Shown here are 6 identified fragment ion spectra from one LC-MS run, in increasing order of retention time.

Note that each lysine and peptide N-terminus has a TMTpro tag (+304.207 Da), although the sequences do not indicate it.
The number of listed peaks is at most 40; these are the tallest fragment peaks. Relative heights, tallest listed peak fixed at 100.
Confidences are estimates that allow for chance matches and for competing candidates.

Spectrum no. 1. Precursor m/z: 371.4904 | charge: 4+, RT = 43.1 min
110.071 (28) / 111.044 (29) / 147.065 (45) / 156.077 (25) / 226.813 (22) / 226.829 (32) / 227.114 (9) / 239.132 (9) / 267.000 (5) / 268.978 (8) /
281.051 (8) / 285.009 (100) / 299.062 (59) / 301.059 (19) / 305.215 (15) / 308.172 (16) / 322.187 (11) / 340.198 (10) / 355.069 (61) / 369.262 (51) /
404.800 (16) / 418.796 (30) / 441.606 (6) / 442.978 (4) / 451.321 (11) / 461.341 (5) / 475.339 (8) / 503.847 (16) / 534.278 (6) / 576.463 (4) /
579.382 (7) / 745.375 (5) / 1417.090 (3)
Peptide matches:
  KVIGHLAH (99%)
Cleavage: one end was not made by the enzyme | Residues whose order the peaks leave open: none
Peak identities: Imm-H 110.071 | y(1) 156.077 | y(2) 227.114 | y(4)(2+) 239.132 | cleaved tag 305.215 | int(IGH) 308.172 | y(3)-H2O 322.187 | y(3) 340.198 | b(1)(2+) 369.262 | b(2)(2+) 418.796 | b(3)(2+) 475.339 | b(4)(2+) 503.847 | y(5) 534.278

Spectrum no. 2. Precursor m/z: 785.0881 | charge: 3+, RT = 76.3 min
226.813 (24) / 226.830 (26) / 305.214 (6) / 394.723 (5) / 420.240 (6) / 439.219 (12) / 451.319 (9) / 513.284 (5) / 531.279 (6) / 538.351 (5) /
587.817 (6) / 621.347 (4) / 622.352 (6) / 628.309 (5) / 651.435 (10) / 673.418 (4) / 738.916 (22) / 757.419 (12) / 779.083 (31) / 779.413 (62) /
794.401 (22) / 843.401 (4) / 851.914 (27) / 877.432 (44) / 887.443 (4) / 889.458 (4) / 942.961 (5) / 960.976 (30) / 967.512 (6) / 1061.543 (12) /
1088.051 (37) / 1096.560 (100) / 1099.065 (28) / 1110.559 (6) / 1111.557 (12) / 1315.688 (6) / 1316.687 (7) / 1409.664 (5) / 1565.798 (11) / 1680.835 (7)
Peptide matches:
  DRGEDALIIYDDLSK + a sodium ion in place of a proton (+21.982 Da) (site open) (90%)
Peak identities: cleaved tag 305.214 | y(4)(2+) 394.723 | b(1) 420.240 | b(5)(2+) 439.219 | y(1) 451.319 | b(7)(2+) 531.279 | y(2) 538.351 | b(8)(2+) 587.817 | y(3) 651.435 | y(10)(2+) 738.916 | p-H2O(3+) 779.083 | p-NH3(3+) 779.413 | b(12)-NH3(2+) 843.401 | b(12)(2+) 851.914 | b(5) 877.432 | y(13)(2+) 889.458 | b(14)-H2O(2+) 942.961 | y(14)(2+) 967.512 | b(7) 1061.543 | b(11) 1565.798

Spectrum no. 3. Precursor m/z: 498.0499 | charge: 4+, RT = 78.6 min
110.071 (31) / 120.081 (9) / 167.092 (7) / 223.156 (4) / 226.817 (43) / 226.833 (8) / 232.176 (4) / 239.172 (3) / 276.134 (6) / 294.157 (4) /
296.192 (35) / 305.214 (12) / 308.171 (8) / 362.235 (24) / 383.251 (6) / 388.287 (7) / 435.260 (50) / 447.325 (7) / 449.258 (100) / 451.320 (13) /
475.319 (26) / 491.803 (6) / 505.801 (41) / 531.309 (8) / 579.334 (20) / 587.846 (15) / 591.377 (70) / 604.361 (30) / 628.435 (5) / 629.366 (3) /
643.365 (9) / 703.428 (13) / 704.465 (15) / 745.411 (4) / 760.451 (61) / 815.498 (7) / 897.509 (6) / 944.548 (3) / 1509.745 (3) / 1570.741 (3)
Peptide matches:
  GIEVGHIFQLGT(-18.01)K (90%)
Residues whose order the peaks leave open: G11-T12
Peak identities: Imm-H 110.071 | Imm-F 120.081 | int(FQ) 276.134 | int(VGH) 294.157 | y(3)(2+) 296.192 | cleaved tag 305.214 | int(GHI) 308.171 | b(1) 362.235 | a(2) 447.325 | b(6)(2+) 449.258 | y(1) 451.320 | b(2) 475.319 | b(7)(2+) 505.801 | b(8)(2+) 579.334 | y(3) 591.377 | b(3) 604.361 | b(9)(2+) 643.365 | b(4) 703.428 | y(4) 704.465 | b(5) 760.451 | y(5)-NH3 815.498 | b(6) 897.509

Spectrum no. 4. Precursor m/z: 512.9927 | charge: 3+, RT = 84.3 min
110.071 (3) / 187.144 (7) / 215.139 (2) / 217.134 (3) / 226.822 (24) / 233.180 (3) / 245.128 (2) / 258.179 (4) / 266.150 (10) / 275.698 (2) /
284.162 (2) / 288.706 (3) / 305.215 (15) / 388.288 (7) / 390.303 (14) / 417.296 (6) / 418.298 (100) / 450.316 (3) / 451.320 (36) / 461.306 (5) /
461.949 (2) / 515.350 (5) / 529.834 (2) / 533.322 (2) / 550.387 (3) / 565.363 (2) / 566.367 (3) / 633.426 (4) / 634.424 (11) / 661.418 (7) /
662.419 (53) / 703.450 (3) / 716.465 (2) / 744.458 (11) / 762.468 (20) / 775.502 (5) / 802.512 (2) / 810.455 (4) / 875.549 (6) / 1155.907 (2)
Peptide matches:
  IPFIET(-18.01)VK (85%)
Residues whose order the peaks leave open: none
Peak identities: int(PF-CO) 217.134 | int(PF) 245.128 | y(2)(2+) 275.698 | cleaved tag 305.215 | a(1) 390.303 | b(1) 418.298 | y(1) 451.320 | b(2) 515.350 | y(2) 550.387 | y(3) 633.426 | a(3) 634.424 | b(3) 662.419 | y(4)-H2O 744.458 | y(4) 762.468 | b(4) 775.502 | y(5) 875.549

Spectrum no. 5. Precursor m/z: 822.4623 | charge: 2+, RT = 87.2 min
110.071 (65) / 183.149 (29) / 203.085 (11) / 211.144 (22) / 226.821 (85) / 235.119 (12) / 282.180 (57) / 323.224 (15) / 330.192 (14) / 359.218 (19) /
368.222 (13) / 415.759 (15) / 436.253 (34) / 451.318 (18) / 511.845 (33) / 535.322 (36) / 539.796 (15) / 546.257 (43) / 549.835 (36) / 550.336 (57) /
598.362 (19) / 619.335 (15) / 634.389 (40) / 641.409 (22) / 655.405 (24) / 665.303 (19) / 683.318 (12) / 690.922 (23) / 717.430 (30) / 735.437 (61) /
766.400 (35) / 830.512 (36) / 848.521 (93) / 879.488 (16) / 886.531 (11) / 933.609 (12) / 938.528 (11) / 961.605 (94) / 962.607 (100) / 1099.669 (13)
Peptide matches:
  MVVTLIHPIAMD (99%)
Cleavage: one end was not made by the enzyme | Residues whose order the peaks leave open: I9-D12
Peak identities: Imm-H 110.071 | int(PI-CO) 183.149 | int(AM) 203.085 | int(PI) 211.144 | int(HP) 235.119 | int(PIA) 282.180 | b(1) 436.253 | b(2) 535.322 | y(5) 546.257 | b(7)(2+) 549.835 | b(8)(2+) 598.362 | b(3) 634.389 | y(6)-H2O 665.303 | y(6) 683.318 | b(4)-H2O 717.430 | b(4) 735.437 | b(5)-H2O 830.512 | b(5) 848.521 | a(6) 933.609 | b(6) 961.605 | b(6) iso1 962.607

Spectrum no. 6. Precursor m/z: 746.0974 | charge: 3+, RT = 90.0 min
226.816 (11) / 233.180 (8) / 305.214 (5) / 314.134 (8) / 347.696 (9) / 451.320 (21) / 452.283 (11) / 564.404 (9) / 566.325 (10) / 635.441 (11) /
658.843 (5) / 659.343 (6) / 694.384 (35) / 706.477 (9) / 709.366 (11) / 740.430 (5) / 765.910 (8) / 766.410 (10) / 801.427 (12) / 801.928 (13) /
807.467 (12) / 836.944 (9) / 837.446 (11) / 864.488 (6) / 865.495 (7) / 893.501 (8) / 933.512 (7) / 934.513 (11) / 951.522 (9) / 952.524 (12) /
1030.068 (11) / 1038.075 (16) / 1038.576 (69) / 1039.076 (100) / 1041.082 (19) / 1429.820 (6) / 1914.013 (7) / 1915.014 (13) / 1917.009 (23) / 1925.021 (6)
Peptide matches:
  FNQIGSLTETLAAIK plus a sodium ion in place of a proton (+21.982 Da), site not determined (90%)
Peak identities: cleaved tag 305.214 | y(1) 451.320 | b(1) 452.283 | y(2) 564.404 | b(2) 566.325 | y(3) 635.441 | b(3) 694.384 | y(4) 706.477 | p-NH3(3+) 740.430 | b(4) 807.467 | b(5) 864.488 | b(6)-H2O 933.512 | b(6) 951.522 | y(11) 1429.820

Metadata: Cleavage enzyme: trypsin. Spectra from Orbitrap Fusion Lumos.